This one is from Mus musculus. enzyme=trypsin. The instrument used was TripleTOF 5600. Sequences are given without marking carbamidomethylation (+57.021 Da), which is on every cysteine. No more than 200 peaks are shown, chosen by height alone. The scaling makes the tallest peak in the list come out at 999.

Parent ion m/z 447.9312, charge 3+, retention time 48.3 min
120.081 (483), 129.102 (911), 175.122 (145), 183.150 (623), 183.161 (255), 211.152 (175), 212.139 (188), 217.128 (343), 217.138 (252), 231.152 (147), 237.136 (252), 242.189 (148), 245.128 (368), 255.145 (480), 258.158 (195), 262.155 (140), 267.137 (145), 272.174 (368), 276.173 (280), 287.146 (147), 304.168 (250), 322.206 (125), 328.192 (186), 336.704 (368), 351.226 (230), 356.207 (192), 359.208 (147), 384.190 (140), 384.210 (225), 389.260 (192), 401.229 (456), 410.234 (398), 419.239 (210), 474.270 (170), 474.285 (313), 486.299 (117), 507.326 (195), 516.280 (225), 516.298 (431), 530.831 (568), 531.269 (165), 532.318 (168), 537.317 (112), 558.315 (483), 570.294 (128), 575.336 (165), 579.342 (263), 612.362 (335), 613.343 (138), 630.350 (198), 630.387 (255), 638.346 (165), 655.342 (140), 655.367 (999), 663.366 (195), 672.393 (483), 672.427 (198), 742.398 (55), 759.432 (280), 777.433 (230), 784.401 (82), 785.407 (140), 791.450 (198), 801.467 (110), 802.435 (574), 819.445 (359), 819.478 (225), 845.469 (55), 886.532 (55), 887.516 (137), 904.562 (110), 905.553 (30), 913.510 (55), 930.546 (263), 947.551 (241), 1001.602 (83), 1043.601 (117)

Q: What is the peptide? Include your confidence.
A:
1. [Acetyl]-AAPIKFPFRPR	99%

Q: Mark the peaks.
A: imm. F at 120.081; y1 at 175.122; y2-NH3 at 255.145; y2 at 272.174; y5-NH3^2 at 328.192; y5^2 at 336.704; internal-PFR at 401.229; y6^2 at 410.234; y7^2 at 474.285; y8^2 at 530.831; y4-NH3 at 558.315; y4 at 575.336; y9^2 at 579.342; y5-NH3 at 655.367; y5 at 672.393; y6-NH3 at 802.435; y6 at 819.478; y7-NH3 at 930.546; y7 at 947.551; y8-NH3 at 1043.601

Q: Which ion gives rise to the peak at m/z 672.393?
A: The peak at m/z 672.393 comes from y5, that is, the last 5 residues (PFRPR), charge 1+.

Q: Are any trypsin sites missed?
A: The chain stayed uncut after K5, which makes 1.

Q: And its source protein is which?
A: CKLF-like MARVEL transmembrane domain-containing protein 2A (Cmtm2a, Q9DAR1), residues 2 to 12.

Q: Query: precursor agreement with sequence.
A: Calculated m/z 447.9312 implies an error of 0.0 ppm.